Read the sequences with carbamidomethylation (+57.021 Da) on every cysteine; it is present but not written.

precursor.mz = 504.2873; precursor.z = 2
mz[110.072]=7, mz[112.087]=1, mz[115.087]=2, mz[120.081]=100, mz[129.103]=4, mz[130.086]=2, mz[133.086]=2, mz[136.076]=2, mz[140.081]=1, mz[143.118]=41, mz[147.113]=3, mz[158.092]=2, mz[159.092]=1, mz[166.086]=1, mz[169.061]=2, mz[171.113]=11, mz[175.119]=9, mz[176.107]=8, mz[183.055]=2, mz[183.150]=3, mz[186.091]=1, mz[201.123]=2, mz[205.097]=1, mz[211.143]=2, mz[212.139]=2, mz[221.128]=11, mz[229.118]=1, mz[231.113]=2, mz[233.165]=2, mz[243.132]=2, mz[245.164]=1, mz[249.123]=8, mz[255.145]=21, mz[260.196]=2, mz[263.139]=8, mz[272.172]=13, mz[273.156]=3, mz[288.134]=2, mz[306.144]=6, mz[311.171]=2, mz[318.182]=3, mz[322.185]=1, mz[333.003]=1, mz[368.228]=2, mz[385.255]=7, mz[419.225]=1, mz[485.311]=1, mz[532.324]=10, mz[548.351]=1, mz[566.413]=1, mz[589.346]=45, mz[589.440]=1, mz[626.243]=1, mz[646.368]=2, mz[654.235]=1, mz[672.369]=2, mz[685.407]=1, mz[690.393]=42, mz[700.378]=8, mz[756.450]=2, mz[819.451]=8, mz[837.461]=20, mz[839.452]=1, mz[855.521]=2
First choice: GLFTGFLPR
Certainty: 0.99
Modifications: none | Precursor error: +0.0 ppm | Intensity explained: 80% | Bond coverage: 7 of 8 | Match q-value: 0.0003 | Observed mass: 1006.560 Da | Residues the ladder does not order: G1-L2
Peak identities:
mz[110.072]=7 n/a, mz[112.087]=1 immonium R-NH3, mz[115.087]=2 n/a, mz[120.081]=100 immonium F, mz[129.103]=4 n/a, mz[130.086]=2 n/a, mz[133.086]=2 n/a, mz[136.076]=2 n/a, mz[140.081]=1 n/a, mz[143.118]=41 a2, mz[147.113]=3 n/a, mz[158.092]=2 y1-NH3, mz[159.092]=1 n/a, mz[166.086]=1 n/a, mz[169.061]=2 n/a, mz[171.113]=11 b2, mz[175.119]=9 y1, mz[176.107]=8 n/a, mz[183.055]=2 n/a, mz[183.150]=3 int. LP-CO, mz[186.091]=1 n/a, mz[201.123]=2 n/a, mz[205.097]=1 int. GF, mz[211.143]=2 int. LP, mz[212.139]=2 n/a, mz[221.128]=11 int. FT-CO, mz[229.118]=1 n/a, mz[231.113]=2 int. FT-H2O, mz[233.165]=2 n/a, mz[243.132]=2 n/a, mz[245.164]=1 n/a, mz[249.123]=8 int. FT, mz[255.145]=21 y2-NH3, mz[260.196]=2 n/a, mz[263.139]=8 n/a, mz[272.172]=13 y2, mz[273.156]=3 n/a, mz[288.134]=2 int. FTG-H2O, mz[306.144]=6 int. FTG, mz[311.171]=2 n/a, mz[318.182]=3 b3, mz[322.185]=1 n/a, mz[333.003]=1 n/a, mz[368.228]=2 y3-NH3, mz[385.255]=7 y3, mz[419.225]=1 b4, mz[485.311]=1 n/a, mz[532.324]=10 y4, mz[548.351]=1 n/a, mz[566.413]=1 n/a, mz[589.346]=45 y5, mz[589.440]=1 n/a, mz[626.243]=1 n/a, mz[646.368]=2 n/a, mz[654.235]=1 n/a, mz[672.369]=2 n/a, mz[685.407]=1 n/a, mz[690.393]=42 y6, mz[700.378]=8 n/a, mz[756.450]=2 n/a, mz[819.451]=8 y7-H2O, mz[837.461]=20 y7, mz[839.452]=1 n/a, mz[855.521]=2 n/a

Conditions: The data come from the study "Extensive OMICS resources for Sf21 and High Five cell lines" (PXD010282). The study covers Spodoptera frugiperda and Trichoplusia ni. Recorded for this sample: strain: Sf21; material: cells; extract: tryptic peptides, high pH reversed-phase prefractionated; method: MaxQuant Andromeda peak list, HCD FTMS. Proteins were subjected to digestion with trypsin. Fragment peaks have been charge-reduced to 1+ wherever their charge could be determined.